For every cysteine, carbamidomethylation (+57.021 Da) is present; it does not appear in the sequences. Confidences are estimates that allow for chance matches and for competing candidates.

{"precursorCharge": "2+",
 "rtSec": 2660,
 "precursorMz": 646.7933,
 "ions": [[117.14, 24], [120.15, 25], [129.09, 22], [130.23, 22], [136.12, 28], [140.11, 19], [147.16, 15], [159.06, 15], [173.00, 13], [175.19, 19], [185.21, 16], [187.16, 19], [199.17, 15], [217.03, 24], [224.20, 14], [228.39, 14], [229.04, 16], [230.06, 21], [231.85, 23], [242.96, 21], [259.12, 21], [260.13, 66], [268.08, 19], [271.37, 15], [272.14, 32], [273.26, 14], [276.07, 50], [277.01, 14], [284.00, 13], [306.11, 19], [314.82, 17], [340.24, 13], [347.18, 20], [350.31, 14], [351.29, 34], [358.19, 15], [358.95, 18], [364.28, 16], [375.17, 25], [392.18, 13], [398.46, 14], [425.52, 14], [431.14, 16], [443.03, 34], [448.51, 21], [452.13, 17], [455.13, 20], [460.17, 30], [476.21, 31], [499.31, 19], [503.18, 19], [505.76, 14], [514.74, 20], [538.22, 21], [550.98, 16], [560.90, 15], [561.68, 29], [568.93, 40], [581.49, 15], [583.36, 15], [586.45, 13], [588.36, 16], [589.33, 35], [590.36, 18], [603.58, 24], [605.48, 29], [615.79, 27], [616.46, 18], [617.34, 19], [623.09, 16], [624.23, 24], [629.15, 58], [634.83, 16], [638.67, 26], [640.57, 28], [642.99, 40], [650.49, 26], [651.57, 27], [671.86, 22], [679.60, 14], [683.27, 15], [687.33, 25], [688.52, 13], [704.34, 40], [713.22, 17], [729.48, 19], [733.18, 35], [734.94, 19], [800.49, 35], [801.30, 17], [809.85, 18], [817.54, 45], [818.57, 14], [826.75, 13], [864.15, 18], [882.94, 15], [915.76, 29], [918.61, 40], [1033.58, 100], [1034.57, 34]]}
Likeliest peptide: VCDTLDEIGDR
Conf.: near certain, 99%
Other contenders: none close
Mods: only the fixed ones
Chemical formula: C51H85N15O22S
Calculated mass: 1291.5714 Da
Precursor error: +0.5 ppm
Cleavages seen: 6 of 10
Protein: Lysozyme inhibitor LprI N-terminal domain-containing protein (BK022_18735, A0A1S1P1E2)
Species: Methylorubrum extorquens
Order not shown by the fragments: V1-C2, E7-D10
Explained peaks:
  175.19 y1
  260.13 b2
  272.14 y2-H2O
  347.18 y3 or a3
  375.17 b3
  460.17 y4 or y8++
  476.21 b4
  589.33 y5
  590.36 y5 isotope
  704.34 y6
  817.54 y7
  818.57 y7 isotope
  918.61 y8
  1033.58 y9
  1034.57 y9 isotope

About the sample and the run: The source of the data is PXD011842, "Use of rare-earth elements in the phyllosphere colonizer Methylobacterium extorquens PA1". The sample comes from Methylorubrum extorquens PA1. Conditions of this sample: strain: PA1; material: bacterial cells; setting: in planta (Arabidopsis thaliana phyllosphere). Peptides were produced with trypsin as the protease. Fragmentation: HCD; instrument: Orbitrap Fusion. Fragment tolerance: 0.5 m/z.